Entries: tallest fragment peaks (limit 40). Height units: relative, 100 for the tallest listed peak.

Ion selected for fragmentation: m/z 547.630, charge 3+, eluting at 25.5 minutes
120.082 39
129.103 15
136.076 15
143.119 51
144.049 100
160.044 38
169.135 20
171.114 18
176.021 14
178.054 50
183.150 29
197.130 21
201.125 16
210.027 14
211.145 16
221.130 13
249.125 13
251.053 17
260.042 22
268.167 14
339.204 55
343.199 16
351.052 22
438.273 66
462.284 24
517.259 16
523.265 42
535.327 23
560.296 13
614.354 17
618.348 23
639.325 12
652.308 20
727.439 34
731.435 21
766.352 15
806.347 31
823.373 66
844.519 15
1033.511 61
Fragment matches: 120.082 is imm F; 143.119 is a2; 171.114 is b2; 268.167 is b3; 339.204 is int(PIQ); 438.273 is int(VPIQ); 517.259 is y9²⁺; 523.265 is y4; 535.327 is int(PIQVP); 652.308 is y5; 766.352 is y6; 806.347 is y7-NH3; 823.373 is y7; 1033.511 is y9
Peptide matches:
* AVPIQVPIGNESNFR 99%
Formula: C73H117N21O22
Calculated monoisotopic mass: 1639.8682 Da
Explained intensity: 46%
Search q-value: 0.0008
Protein's organism: Kuenenia stuttgartiensis
Observed mass: 1639.868 Da
Cleavage: one end was not made by the enzyme
Order not fixed by the main ion series: A1-V2, I4-V6, P7-I8, S12-R15

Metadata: Sample organism: Candidatus Kuenenia stuttgartensis. The sample: run type: fraction series; strain: CSTR1; material: cell extract; extract: size exclusion fraction F17 (0.5 mL); fraction: F17. Peptides were produced with trypsin as the protease. The instrument in this experiment was Orbitrap Fusion; ions were fragmented by HCD.